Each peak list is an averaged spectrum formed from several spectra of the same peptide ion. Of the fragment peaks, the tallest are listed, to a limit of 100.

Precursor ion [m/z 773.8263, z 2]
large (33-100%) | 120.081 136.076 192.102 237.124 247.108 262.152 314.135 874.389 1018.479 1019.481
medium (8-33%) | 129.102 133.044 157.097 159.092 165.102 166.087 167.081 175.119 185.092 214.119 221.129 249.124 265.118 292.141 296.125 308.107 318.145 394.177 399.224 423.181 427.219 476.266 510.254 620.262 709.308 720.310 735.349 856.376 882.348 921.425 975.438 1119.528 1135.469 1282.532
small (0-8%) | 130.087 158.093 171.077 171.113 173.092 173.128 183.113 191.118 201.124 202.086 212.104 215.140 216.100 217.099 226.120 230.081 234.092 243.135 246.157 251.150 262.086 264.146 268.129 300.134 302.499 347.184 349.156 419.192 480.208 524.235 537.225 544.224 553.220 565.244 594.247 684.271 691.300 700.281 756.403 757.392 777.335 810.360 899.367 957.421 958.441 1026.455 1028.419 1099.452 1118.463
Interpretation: YTFC(+57.02)TPGHMGGTAF
Confidence: very strong
Modified residues: carbamidomethylation on C4 | Formula: C69H95N17O20S2 | Theoretical neutral mass: 1545.6381 Da | Share of listed intensity explained: 36% | Bonds covered: 8 of 13 | Protein's organism: Escherichia coli
Interpreted peaks: F immonium at 120.08, y9+ at 874.39, y2+ at 237.12, Y immonium at 136.08, b2-H2O+ at 247.11, b2+ at 265.12, y1+ at 166.09, b3-H2O+ at 394.18, y10+ at 975.44, y12+ at 1282.53, int(PGH) at 292.14, y7+ at 720.31, y9-H2O+ at 856.38, int(PGHM) at 423.18, y11+ at 1135.47, C(cam) immonium at 133.04, int(PGHMGG) at 537.23, y8+ at 777.34, y10-H2O+ at 957.42, int(PGHMG) at 480.21, y6-H2O+ at 565.24, int(GGT) at 216.10

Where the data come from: Species: Escherichia coli. Frag. method: HCD.